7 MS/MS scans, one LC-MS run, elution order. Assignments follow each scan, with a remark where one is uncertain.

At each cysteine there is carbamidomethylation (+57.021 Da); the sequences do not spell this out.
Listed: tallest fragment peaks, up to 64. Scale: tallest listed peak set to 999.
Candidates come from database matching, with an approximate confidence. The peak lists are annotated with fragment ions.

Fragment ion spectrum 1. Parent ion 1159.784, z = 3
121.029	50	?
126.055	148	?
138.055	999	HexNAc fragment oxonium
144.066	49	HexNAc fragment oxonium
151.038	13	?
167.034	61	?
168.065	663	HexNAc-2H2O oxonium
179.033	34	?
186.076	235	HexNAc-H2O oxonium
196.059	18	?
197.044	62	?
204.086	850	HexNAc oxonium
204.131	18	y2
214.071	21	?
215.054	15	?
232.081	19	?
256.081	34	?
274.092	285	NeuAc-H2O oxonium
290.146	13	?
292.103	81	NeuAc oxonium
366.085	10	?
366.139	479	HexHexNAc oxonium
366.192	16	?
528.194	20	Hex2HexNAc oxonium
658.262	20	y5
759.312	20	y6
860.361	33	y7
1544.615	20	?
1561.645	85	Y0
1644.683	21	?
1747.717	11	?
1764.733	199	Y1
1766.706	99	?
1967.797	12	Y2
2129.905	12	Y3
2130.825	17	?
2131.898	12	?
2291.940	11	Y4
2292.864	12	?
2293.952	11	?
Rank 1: ISEEN[Glycan:HexNAc4Hex5NeuAc1]ETTCYMGK as its M+2 isotope - 0.90
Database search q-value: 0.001
Neutral mass: 3476.330 Da (M+2 peak)

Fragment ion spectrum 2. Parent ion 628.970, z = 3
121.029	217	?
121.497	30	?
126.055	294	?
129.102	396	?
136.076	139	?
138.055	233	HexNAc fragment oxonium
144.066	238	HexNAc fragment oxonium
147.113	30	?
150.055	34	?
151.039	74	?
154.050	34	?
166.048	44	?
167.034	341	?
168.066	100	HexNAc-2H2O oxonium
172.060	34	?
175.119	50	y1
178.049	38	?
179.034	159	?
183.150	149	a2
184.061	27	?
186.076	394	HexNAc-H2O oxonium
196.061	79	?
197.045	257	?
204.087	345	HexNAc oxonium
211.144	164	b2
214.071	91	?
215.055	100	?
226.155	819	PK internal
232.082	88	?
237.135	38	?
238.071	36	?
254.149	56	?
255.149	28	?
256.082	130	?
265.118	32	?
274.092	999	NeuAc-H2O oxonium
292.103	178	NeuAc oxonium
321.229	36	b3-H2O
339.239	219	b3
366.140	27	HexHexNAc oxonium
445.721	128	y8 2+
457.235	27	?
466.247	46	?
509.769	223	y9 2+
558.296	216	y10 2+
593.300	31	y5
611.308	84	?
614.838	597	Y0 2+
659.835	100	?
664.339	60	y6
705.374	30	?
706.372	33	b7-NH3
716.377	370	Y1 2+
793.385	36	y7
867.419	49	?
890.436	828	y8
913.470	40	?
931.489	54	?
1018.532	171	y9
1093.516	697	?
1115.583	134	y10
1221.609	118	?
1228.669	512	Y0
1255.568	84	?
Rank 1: IPKPEASFSPR, carrying O-linked sugar of composition HexNAc1Hex1NeuAc1 (+656.228 Da) at an undetermined site - 0.90
Neutral mass: 1883.888 Da

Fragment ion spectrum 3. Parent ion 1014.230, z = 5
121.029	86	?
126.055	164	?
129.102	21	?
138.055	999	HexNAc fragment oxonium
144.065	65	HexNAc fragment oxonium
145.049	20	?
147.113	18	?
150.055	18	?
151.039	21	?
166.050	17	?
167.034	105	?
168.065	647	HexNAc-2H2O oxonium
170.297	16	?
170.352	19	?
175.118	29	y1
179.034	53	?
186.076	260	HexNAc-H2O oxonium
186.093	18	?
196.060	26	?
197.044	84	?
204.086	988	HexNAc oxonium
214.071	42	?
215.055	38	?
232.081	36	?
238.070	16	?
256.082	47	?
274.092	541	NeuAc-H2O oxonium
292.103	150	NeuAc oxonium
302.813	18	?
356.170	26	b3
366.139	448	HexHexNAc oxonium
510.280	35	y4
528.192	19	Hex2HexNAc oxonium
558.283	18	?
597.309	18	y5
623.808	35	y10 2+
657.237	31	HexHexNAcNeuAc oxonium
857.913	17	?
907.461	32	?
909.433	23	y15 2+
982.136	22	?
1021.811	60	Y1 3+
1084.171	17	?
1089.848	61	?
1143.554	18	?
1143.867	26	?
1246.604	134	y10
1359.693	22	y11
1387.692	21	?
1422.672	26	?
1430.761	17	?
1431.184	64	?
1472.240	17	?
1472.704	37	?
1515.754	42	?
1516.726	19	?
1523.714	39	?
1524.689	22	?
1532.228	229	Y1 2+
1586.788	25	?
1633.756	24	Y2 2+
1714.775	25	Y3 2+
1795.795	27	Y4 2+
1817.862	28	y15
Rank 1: AFHYN[Glycan:HexNAc4Hex5NeuAc2]VSSHGCQLLPWTQHSPHTR as its M+2 isotope - 0.90
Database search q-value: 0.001
Neutral mass: 5066.114 Da (M+2 peak)

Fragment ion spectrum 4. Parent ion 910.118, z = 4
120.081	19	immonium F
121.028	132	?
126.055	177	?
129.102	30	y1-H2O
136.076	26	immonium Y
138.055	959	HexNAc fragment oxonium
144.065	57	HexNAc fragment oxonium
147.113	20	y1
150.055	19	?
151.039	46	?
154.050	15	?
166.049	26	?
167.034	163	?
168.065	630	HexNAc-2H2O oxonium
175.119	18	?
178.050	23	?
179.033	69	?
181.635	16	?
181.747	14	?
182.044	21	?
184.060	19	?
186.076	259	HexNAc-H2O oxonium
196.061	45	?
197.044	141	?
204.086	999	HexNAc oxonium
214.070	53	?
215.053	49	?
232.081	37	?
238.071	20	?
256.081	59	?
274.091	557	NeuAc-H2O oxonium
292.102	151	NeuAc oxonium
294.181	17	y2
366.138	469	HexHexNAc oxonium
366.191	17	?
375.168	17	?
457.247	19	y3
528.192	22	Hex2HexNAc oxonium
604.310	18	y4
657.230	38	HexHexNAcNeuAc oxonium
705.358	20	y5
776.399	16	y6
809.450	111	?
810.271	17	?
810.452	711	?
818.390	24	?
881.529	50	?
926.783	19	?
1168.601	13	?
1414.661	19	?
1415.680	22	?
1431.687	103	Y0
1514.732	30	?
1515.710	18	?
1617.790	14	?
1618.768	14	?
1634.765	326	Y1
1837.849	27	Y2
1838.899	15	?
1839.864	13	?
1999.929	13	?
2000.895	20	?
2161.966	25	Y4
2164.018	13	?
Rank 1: LNAENN[Glycan:HexNAc4Hex5NeuAc2]ATFYFK as its M+1 isotope - 0.90
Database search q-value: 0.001
Neutral mass: 3636.443 Da (M+1 peak)

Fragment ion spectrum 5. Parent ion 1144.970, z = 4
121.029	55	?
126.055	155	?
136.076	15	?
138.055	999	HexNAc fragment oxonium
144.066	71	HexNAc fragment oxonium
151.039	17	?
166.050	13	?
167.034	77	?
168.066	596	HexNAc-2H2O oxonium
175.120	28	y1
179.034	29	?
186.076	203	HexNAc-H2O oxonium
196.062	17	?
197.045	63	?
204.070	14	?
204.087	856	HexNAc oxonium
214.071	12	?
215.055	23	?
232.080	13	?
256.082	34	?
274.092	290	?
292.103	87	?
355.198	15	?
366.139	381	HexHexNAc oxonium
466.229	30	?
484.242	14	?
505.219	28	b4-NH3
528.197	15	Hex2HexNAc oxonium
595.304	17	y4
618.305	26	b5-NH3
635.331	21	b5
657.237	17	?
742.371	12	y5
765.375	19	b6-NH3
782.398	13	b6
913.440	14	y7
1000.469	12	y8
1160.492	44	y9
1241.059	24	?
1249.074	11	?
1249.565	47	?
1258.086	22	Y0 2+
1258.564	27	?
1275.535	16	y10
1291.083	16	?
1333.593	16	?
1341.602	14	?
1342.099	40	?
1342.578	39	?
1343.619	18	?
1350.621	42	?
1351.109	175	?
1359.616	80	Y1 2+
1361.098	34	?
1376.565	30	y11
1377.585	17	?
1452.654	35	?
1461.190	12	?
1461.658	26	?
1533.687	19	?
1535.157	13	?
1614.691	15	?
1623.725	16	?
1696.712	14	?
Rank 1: QQQHLFGSNVTDCSGNFCLFR with an N-glycan of about 2061 Da, composition not settled, taking the precursor as the M+1 isotope peak - 0.90
Neutral mass: 4575.851 Da

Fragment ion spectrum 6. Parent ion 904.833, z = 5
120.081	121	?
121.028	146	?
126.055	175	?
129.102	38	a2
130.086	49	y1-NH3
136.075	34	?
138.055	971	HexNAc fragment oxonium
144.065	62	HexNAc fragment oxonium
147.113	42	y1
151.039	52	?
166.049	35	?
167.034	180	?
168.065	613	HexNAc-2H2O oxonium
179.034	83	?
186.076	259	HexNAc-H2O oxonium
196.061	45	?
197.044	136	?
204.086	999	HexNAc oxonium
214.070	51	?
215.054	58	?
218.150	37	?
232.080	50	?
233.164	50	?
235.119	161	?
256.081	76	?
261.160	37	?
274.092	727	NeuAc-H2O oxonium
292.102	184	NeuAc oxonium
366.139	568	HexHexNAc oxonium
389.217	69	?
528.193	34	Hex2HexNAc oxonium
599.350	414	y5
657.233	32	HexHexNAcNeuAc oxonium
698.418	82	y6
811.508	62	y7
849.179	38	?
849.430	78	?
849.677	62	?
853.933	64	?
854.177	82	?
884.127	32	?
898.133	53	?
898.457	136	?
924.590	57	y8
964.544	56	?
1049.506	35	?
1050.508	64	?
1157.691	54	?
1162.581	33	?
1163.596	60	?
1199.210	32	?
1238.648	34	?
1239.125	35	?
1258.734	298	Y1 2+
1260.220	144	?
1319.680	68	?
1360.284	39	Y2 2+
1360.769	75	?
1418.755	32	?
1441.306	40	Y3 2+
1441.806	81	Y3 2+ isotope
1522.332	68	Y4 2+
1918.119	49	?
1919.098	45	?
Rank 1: VGQLQLSHN[Glycan:HexNAc4Hex5NeuAc2]LSLVILVPQNLK as its M+2 isotope - 0.90
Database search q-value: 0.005
Neutral mass: 4519.129 Da (M+2 peak)

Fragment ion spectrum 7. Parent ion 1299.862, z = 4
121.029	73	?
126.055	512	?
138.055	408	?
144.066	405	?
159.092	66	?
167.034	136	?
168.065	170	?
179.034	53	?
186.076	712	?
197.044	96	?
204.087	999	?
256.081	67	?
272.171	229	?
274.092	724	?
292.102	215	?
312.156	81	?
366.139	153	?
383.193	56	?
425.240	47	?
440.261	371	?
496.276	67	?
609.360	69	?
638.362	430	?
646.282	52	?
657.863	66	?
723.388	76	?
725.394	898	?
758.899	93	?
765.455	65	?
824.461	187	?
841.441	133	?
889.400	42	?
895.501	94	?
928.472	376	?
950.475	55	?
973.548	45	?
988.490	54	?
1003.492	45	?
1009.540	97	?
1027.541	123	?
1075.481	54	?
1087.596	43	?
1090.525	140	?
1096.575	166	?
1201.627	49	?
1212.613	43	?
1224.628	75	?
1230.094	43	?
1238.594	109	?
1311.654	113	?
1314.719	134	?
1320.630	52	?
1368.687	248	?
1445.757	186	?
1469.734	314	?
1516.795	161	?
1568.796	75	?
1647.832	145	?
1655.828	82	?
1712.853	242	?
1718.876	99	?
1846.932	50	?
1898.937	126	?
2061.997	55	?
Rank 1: no confident match
Neutral mass: 5195.419 Da

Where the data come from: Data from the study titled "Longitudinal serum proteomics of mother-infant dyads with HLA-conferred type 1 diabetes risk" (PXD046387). Organism(s): Homo sapiens. Conditions of this sample: material: cord blood serum; clinical group: HLA-conferred type 1 diabetes risk; time: birth. Protein cleavage by trypsin. Measured on Q Exactive HF (HCD).